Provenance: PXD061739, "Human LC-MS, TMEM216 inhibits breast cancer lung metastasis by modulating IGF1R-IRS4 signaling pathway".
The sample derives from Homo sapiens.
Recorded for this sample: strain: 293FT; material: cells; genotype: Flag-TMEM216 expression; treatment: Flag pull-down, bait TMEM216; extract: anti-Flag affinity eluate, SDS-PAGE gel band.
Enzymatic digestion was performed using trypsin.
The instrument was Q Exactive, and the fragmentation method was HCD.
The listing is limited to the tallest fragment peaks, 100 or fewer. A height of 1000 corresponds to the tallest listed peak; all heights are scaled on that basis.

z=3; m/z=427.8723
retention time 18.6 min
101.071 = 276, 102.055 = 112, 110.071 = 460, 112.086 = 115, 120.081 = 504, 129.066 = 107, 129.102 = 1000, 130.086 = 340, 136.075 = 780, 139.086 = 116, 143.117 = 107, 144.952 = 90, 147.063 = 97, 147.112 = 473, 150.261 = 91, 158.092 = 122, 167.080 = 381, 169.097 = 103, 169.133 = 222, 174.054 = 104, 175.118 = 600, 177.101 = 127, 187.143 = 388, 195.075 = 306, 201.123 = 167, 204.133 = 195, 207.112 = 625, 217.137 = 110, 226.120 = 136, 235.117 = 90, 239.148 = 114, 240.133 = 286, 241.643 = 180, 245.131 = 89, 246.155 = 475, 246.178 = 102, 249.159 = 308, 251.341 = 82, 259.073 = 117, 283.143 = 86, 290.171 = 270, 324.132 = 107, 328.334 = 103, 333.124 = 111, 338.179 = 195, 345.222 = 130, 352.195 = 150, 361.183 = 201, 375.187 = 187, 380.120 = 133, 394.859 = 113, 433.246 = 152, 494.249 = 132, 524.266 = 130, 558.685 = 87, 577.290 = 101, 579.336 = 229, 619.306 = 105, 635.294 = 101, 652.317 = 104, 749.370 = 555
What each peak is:
m/z 101.071: imm(Q)
m/z 102.055: a1
m/z 112.086: imm(R-NH3)
m/z 136.075: imm(Y)
m/z 158.092: y1-NH3
m/z 175.118: y1
m/z 259.073: b2-H2O
m/z 338.179: y2
m/z 375.187: y5^2
m/z 524.266: y3
m/z 635.294: y4-NH3
m/z 652.317: y4
m/z 749.370: y5
Peptide: EM(ox)QKPQWYR
Reliability: very strong
Close rivals: none close
Modified residues: oxidation on M2 | Monoisotopic mass: 1280.5972 Da | Precursor mass error: -1.7 ppm | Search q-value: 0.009 | Organism: Homo sapiens | Neutral mass: 1280.595 Da